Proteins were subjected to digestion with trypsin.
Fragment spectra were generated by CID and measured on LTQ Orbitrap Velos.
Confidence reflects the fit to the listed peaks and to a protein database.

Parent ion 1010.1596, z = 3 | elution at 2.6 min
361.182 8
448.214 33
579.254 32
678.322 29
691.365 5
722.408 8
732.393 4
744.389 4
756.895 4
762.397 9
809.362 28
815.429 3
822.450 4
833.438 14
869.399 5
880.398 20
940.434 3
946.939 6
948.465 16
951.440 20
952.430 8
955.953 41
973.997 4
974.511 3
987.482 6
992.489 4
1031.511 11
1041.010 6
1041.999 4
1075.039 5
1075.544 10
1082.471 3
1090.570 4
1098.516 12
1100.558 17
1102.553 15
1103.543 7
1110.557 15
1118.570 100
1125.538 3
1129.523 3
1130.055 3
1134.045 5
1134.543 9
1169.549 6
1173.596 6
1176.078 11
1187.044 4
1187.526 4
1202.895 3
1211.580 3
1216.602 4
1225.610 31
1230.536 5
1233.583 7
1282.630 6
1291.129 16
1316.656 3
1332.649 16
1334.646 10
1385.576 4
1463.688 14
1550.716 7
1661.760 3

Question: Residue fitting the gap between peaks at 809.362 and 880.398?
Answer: The gap is 71.036, which matches alanine (A), residue mass 71.037.

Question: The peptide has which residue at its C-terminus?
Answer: The residue is arginine (R).

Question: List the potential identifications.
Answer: LTAYELAADGIPTTLITDSMAAMVMSQ[Deamidated]GR
Conf.: 95%
Other possibilities: none close

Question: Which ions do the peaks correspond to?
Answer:
b11: 1118.570
y18++: 955.953
y4: 448.214
y5: 579.254
y6: 678.322
y7: 809.362
y8: 880.398
y9: 951.440
b11-H2O: 1100.558
b9: 948.465
b8: 833.438
y21++: 1098.516
y22++ M+1: 1134.543
b7: 762.397
y3: 361.182
y20++: 1041.010
y18-H2O++: 946.939
b10-H2O: 987.482
y23++: 1169.549
y22++: 1134.045
b6: 691.365
y13: 1385.576
a11: 1090.570
b7-H2O: 744.389
b8-H2O: 815.429
y10: 1082.471

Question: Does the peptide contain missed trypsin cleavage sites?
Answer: It has none.